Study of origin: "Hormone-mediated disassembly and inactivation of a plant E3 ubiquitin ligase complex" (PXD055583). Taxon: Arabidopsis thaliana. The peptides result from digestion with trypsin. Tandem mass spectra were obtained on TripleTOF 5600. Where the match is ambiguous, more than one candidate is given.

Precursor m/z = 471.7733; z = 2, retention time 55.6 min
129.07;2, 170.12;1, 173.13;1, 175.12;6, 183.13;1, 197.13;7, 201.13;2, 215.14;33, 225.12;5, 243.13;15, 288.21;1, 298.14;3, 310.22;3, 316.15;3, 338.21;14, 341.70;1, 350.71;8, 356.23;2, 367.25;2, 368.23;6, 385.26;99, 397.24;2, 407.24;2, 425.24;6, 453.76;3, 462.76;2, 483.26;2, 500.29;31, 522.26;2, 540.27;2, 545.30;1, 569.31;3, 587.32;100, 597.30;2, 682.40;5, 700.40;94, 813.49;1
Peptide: EILSDPIR, 99%
PTMs: none
Molecular formula: C41H71N11O14
Error: +14.7 ppm
Bond coverage: 7 of 7
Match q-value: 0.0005
Ions assigned: int. LS-CO = 173.13, y1 = 175.12, int. LS = 201.13, a2 = 215.14, b2-H2O = 225.12, b2 = 243.13, y2 = 288.21, int. LSD-H2O = 298.14, int. LSD = 316.15, b3-H2O = 338.21, y6-H2O++ = 341.70, y6++ = 350.71, b3 = 356.23, y3-H2O = 367.25, y3-NH3 = 368.23, y3 = 385.26, b4-H2O = 425.24, p-H2O++ = 462.76, y4-NH3 = 483.26, y4 = 500.29, b5-H2O = 540.27, y5-H2O = 569.31, y5 = 587.32, y6-H2O = 682.40, y6 = 700.40, y7 = 813.49